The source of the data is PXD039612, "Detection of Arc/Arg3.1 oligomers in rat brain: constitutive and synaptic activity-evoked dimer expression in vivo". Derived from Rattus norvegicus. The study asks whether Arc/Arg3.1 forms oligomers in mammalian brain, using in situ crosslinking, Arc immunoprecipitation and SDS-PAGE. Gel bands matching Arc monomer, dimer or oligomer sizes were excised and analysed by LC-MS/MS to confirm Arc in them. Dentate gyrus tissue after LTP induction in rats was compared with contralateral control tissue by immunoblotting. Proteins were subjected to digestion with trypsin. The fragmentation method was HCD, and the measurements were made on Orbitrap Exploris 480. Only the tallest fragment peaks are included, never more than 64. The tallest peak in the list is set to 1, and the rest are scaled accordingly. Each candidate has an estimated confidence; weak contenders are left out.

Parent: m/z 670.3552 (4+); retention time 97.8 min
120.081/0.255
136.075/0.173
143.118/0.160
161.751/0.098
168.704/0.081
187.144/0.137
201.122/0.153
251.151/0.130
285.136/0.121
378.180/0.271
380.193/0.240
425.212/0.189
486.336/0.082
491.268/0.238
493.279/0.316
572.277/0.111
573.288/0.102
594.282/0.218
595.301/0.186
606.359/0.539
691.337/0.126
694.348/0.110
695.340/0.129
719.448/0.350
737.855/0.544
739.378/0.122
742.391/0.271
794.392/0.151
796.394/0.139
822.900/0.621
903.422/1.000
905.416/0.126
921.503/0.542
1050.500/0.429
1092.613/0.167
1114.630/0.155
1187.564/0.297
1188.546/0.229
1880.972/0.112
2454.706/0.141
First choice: LEHLLLSDIGLSSIHFPDAEIGC[Propionamide]K (likely, 75%)
Precursor neutral mass: 2677.392 Da
Interpreted peaks: y8 903.422, y15++ 822.900, y13++ 737.855, b8 921.503, b5 606.359, y9 1050.500, b6 719.448, b4 493.279, y10 1187.564, y3 378.180, immonium F 120.081, b3 380.193, y4 491.268, y10++ 594.282, int(SSIH) 425.212, int(LS) 201.122, y14++ 794.392, int(HL) 251.151, y6 691.337, int(HF) 285.136, y12++ 694.348